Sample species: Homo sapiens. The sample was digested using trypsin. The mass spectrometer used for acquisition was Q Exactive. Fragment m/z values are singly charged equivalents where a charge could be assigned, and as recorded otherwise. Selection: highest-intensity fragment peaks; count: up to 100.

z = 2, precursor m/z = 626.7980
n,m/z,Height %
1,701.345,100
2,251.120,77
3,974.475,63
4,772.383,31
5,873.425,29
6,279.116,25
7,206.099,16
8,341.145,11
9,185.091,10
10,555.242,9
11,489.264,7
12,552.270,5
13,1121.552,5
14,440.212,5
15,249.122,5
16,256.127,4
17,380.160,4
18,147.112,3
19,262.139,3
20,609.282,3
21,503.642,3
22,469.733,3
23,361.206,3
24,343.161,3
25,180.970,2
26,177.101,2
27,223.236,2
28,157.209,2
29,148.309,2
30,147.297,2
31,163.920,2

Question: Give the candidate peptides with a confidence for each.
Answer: MFTTAPDQVDK
Assignment confidence: almost certain

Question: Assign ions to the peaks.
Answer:
ion	m/z
y1	147.11
y2	262.14
y3	361.21
y4	489.26
y6	701.35
y7	772.38
y8	873.43
y9	974.48
y10	1121.55
b2	279.12
b3	380.16
y10-H2O++	552.27
a2	251.12
int(FT)	249.12
int(PDQ)	341.15
int(DQV)	343.16
int(PDQV)	440.21
int(PDQVD)	555.24

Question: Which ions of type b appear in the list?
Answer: b2 and b3.

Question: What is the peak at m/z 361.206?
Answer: Ion: y3. m/z: 361.206. Corresponds to the last 3 residues (VDK), charge 1+.

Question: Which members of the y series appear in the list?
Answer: y1, y2, y3, y4, y6, y7, y8, y9 and y10.